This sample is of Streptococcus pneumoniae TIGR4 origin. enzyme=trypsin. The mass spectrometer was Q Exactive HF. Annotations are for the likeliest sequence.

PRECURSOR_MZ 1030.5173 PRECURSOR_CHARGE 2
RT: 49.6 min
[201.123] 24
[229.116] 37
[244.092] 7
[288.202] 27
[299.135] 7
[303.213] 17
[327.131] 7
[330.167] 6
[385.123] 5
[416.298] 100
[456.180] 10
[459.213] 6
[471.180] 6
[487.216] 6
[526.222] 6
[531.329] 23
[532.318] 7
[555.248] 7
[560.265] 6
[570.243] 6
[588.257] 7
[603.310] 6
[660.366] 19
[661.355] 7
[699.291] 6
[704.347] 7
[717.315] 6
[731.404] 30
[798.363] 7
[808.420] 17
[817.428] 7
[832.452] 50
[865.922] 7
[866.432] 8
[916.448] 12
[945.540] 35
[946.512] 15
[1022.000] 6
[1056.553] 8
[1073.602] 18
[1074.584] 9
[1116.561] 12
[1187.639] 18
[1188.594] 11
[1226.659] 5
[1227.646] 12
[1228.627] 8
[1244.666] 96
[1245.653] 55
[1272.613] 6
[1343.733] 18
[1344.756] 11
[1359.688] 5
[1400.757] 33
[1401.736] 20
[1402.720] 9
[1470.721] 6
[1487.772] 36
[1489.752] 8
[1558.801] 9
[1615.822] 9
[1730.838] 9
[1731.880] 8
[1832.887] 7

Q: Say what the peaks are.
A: y2 +RK = 303.213, y3 +I = 416.298, y4 +D = 531.329, y5 +E = 660.366, y6 +A = 731.404, y7 +T = 832.452, y8 +L = 945.540, y9 +Q = 1073.602, y10 +N = 1187.639, y11 +G = 1244.666, y12 +V = 1343.733, y13 +G = 1400.757, y14 +S = 1487.772, y15 +A = 1558.801, y16 +G = 1615.822, y16²⁺ = 808.420, y17 +N[+0.9840] = 1730.838, y17²⁺ = 865.922, y18²⁺ +T = 916.448, b2 +VE = 229.116, b3 +T = 330.167, b8 = 717.315, y9-NH3 = 1056.553, y11-H2O = 1226.659, y11-NH3 = 1227.646, b6-H2O = 555.248, b8-H2O = 699.291, b9-H2O = 798.363, a2 = 201.123, precursor-NH3²⁺ = 1022.000, N[+0.9840]GA internal = 244.092

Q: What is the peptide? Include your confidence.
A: VETN[+0.9840]GASGVGNQLTAEDIRK, probability 0.99

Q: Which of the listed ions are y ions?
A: y2, y3, y4, y5, y6, y7, y8, y9, y10, y11, y12, y13, y14, y15, y16, y17 and y18.

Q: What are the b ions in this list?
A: b2, b3 and b8.

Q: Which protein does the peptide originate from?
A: PTS system, fructose specific IIABC components (SP_0877, A0A0H2UPH7), residues 201 to 220.

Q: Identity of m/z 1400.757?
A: The peak at m/z 1400.757 is y13: the last 13 residues (GVGNQLTAEDIRK), charge 1+.